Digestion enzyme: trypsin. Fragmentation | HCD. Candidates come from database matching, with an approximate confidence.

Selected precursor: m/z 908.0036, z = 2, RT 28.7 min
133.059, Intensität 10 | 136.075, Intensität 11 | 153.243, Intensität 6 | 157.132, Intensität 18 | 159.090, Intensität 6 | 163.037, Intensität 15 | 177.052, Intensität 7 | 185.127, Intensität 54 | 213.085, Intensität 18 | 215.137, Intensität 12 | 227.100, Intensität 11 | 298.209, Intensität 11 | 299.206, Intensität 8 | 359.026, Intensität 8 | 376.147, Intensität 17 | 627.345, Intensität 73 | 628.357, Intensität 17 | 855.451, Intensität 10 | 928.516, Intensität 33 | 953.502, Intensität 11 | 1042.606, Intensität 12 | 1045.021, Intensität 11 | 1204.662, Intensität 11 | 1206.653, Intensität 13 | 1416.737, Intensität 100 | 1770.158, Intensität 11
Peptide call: AILTPDYLSTLPQLNR - good
PTMs: none
Elemental formula: C82H135N21O25
Calculated mass: 1813.9938 Da
Intensity explained: 70%
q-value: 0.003
Order taken from the database: A1-I2, P5-D6, Y7-L8, S9-L11, P12-R16
Peak identities: 627.345 (y5+) | 928.516 (y8+) | 1204.662 (y10+) | 1416.737 (y12+) | 185.127 (b2+) | 298.209 (b3+) | 157.132 (a2+) | 213.085 (internal PD) | 215.137 (internal LT) | 376.147 (internal PDY) | 136.075 (imm Y)